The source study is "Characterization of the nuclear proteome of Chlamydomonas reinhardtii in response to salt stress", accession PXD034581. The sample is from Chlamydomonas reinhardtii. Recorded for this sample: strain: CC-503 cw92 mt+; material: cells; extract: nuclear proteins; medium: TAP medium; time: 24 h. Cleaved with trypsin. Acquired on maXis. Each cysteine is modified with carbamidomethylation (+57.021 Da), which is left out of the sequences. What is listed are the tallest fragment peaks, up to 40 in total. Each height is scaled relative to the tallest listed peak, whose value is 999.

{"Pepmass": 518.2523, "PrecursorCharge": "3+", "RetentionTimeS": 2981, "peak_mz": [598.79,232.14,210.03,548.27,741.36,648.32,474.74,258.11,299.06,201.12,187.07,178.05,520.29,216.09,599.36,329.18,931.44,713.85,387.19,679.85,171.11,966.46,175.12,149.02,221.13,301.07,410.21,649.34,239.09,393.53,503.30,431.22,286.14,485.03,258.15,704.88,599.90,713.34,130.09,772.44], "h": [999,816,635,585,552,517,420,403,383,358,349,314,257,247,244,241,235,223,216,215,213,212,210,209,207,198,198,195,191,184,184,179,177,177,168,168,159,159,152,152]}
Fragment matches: 175.12 [y1 +R] | 232.14 [y2 +G] | 431.22 [y7^2] | 474.74 [y8^2 +S] | 548.27 [y9^2 +F] | 598.79 [y10^2 +T] | 648.32 [y11^2 +V] | 741.36 [y13^2 +GE] | 258.11 [b3 +AGE] | 931.44 [y8-NH3] | 201.12 [internal VT]
Peptide matches:
1) AGEVTFSQVMRDGR - 99%
Formula: C64H105N21O22S | Matched intensity: 44% | Bond coverage: 8 of 13 | Protein match: RRM domain-containing protein (CHLRE_01g026450v5, A8HQ72) | Protein positions: 192-205 | Organism: Chlamydomonas reinhardtii | Neutral mass: 1551.735 Da | Order not shown by the fragments: G2-E3, Q8-D12